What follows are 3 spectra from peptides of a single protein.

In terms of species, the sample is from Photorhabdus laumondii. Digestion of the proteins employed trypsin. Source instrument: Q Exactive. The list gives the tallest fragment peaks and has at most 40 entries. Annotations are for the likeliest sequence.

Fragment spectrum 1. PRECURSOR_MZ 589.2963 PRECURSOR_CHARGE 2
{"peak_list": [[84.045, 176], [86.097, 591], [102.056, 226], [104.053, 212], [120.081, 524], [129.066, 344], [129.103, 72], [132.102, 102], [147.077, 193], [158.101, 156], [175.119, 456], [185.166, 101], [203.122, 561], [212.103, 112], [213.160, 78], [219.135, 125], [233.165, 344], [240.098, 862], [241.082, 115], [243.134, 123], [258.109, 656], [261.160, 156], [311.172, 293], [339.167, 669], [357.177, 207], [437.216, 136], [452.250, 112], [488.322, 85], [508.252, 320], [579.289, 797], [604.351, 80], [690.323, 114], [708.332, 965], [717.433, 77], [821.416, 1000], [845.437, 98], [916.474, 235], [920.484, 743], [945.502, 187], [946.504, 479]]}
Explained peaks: 175.12: y1, 437.22: y3, 508.25: y4, 579.29: y5, 708.33: y6, 821.42: y7, 920.48: y8, 258.11: b2, 357.18: b3, 690.32: y6-H2O, 240.10: b2-H2O, 241.08: b2-NH3, 339.17: b3-H2O, 452.25: b4-H2O, 102.06: a1, 185.17: internal VL-CO, 213.16: internal VL, 243.13: internal LE, 84.05: imm(E-H2O), 86.10: imm(L/I), 120.08: imm(F)
Proposed sequence: EQVLEAAFDR
Chance of being right: 99%
Alternatives: none

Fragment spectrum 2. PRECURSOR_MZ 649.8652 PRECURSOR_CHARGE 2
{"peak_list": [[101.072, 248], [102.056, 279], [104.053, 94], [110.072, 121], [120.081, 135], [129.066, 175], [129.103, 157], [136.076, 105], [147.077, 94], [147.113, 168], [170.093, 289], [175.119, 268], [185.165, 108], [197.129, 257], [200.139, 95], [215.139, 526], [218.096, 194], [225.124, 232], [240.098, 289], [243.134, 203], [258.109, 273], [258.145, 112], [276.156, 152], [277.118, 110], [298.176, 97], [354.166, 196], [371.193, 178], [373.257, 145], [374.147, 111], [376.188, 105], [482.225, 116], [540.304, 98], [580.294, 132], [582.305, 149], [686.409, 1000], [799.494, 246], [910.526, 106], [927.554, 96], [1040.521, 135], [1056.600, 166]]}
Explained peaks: 147.11: y1, 276.16: y2, 686.41: y6, 799.49: y7, 927.55: y8, 1056.60: y9, 243.13: b2, 129.10: y1-H2O, 258.15: y2-H2O, 910.53: y8-NH3, 225.12: b2-H2O, 354.17: b3-H2O, 482.23: b4-H2O, 102.06: a1, 215.14: a2, 240.10: internal EQ-H2O, 258.11: internal EQ, 298.18: internal LPS, 371.19: internal LEQ, 540.30: internal PSLLE, 101.07: imm(Q)
Proposed sequence: ELEQLPSLLEK
Chance of being right: 99%
Alternatives: none

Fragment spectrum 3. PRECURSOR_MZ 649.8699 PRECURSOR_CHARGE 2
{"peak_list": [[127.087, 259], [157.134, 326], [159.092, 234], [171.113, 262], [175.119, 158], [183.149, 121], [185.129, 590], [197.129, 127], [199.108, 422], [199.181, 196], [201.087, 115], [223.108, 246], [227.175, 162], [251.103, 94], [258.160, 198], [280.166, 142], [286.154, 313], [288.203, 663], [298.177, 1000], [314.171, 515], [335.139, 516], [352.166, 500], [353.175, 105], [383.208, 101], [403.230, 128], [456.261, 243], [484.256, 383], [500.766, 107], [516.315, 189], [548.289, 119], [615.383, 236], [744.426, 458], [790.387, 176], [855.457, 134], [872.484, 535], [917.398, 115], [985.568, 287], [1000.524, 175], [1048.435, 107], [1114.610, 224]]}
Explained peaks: 175.12: y1, 288.20: y2, 403.23: y3, 516.32: y4, 615.38: y5, 744.43: y6, 872.48: y7, 985.57: y8, 1114.61: y9, 185.13: b2, 314.17: b3, 855.46: y7-NH3, 157.13: a2, 201.09: internal AE
Proposed sequence: LAELQEVLDIR
Chance of being right: 99%
Alternatives: none

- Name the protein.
  ATP-binding protein Uup (uup, A0A6L9JEI4).

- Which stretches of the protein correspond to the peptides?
  LAELQEVLDIR (120-130), ELEQLPSLLEK (571-581), EQVLEAAFDR (617-626).

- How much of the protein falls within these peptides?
  Covered: 32 of 636 residues = 5%.